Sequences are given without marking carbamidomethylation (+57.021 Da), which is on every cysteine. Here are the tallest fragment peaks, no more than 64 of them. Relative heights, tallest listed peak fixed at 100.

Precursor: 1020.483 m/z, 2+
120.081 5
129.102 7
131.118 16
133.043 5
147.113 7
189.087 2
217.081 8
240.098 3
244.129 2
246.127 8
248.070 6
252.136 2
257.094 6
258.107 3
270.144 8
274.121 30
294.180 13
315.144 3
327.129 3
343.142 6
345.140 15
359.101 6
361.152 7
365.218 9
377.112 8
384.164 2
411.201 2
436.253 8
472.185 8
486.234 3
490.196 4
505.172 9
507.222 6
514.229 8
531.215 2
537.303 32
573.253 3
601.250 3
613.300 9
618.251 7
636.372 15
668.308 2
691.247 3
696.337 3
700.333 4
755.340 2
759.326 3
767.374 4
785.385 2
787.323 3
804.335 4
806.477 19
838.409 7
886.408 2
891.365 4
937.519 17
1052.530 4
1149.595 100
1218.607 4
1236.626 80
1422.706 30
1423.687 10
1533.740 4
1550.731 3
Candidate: LCSEQWSPDMGLVTAAFK, very strong, 99%
Modified residues: only the fixed ones; Monoisotopic mass: 2038.9492 Da; Share of listed intensity explained: 84%; Backbone bonds with an ion: 15 of 17; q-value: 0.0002; Protein match: long-chain-fatty-acid--CoA ligase (409515, A0A7M7GPZ1); Protein's organism: Apis mellifera; Residues whose order the peaks leave open: L1-C2, G11-L12
What each peak is:
120.081 5 immonium F
129.102 7 y1-H2O
131.118 16 n/a
133.043 5 immonium C(cam)
147.113 7 y1
189.087 2 internal-SE-CO
217.081 8 internal-SE
240.098 3 internal-EQ-H2O
244.129 2 internal-TAA
246.127 8 a2
248.070 6 internal-CS
252.136 2 n/a
257.094 6 n/a
258.107 3 internal-EQ
270.144 8 n/a
274.121 30 b2
294.180 13 y2
315.144 3 internal-QW
327.129 3 internal-SEQ-H2O
343.142 6 b3-H2O
345.140 15 internal-SEQ
359.101 6 internal-CSE-H2O
361.152 7 b3
365.218 9 y3
377.112 8 internal-CSE
384.164 2 n/a
411.201 2 n/a
436.253 8 y4
472.185 8 b4-H2O
486.234 3 n/a
490.196 4 b4
505.172 9 internal-CSEQ
507.222 6 n/a
514.229 8 internal-PDMGL
531.215 2 internal-SEQW
537.303 32 y5
573.253 3 n/a
601.250 3 n/a
613.300 9 internal-PDMGLV
618.251 7 b5
636.372 15 y6
668.308 2 n/a
691.247 3 n/a
696.337 3 n/a
700.333 4 n/a
755.340 2 n/a
759.326 3 n/a
767.374 4 y14-NH3(2+)
785.385 2 n/a
787.323 3 n/a
804.335 4 b6
806.477 19 y8
838.409 7 n/a
886.408 2 n/a
891.365 4 b7
937.519 17 y9
1052.530 4 y10
1149.595 100 y11
1218.607 4 y12-H2O
1236.626 80 y12
1422.706 30 y13
1423.687 10 n/a
1533.740 4 y14-NH3
1550.731 3 n/a

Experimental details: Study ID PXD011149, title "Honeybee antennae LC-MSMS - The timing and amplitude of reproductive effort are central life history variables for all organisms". Sample source (organism): Apis mellifera. Proteins were cut into peptides with trypsin. MS instrument: Q Exactive.